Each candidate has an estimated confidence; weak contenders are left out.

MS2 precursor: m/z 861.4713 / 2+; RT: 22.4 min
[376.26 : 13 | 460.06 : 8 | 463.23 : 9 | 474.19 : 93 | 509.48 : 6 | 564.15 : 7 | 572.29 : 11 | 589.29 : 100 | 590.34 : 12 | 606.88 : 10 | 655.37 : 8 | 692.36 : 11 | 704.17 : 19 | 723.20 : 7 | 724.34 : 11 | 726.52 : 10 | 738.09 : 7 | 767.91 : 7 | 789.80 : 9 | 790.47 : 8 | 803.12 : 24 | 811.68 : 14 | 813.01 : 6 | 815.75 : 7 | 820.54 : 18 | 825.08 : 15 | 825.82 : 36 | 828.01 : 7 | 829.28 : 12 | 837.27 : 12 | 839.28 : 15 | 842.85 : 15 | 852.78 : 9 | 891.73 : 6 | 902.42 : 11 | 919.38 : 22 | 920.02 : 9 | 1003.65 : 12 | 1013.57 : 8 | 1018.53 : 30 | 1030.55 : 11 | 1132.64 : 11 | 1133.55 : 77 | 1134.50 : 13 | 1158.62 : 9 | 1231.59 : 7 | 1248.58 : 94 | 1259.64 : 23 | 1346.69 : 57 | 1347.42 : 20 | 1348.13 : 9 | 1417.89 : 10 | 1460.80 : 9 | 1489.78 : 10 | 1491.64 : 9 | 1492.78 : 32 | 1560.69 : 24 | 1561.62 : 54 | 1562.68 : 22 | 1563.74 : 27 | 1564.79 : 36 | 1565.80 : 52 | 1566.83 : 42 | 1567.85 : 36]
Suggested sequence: [iTRAQ8plex]-ASTQQVVDDVLSR
Confidence: 99%
PTMs: an iTRAQ 8-plex tag on the N-terminus
Molecular formula: C65[13C]7H124N21[15N]O26
Calculated mass: 1720.9262 Da
Precursor error: +1.1 ppm
Matched intensity: 49%
Bond coverage: 10 of 12
Protein match: Homoisocitrate dehydrogenase, mitochondrial (LYS12, P40495)
Taxon: Saccharomyces cerevisiae
Neutral mass: 1720.928 Da
Labelled peaks: 474.19 = y4, 589.29 = y5 +D, 704.17 = y6 +D, 902.42 = y8 +VV, 1030.55 = y9 +Q, 1158.62 = y10 +Q, 1259.64 = y11 +T, 1346.69 = y12 +S, 376.26 = b1 +[iTRAQ8plex]-A, 463.23 = b2 +S, 564.15 = b3 +T, 692.36 = b4 +Q, 820.54 = b5 +Q, 919.38 = b6 +V, 1018.53 = b7 +V, 1133.55 = b8 +D, 1248.58 = b9 +D, 1460.80 = b11 +VL, 572.29 = y5-NH3, 1013.57 = y9-NH3, 1231.59 = b9-NH3, 590.34 = y5 isotope, 1134.50 = b8 isotope

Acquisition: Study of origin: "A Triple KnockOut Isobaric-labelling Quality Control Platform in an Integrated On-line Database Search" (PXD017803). Species: Saccharomyces cerevisiae. The study presents a quality control platform for isobaric-tag (TMTpro) quantification built on a Triple Knock-Out yeast digest standard, in which knockout channels reveal ratio compression from ion interference. Labelled standard digests are acquired with different acquisition methods to compare interference and instrument performance. Proteolysis was carried out with trypsin. Fragmentation = CID. MS2 resolution: low (0.5 m/z tolerance).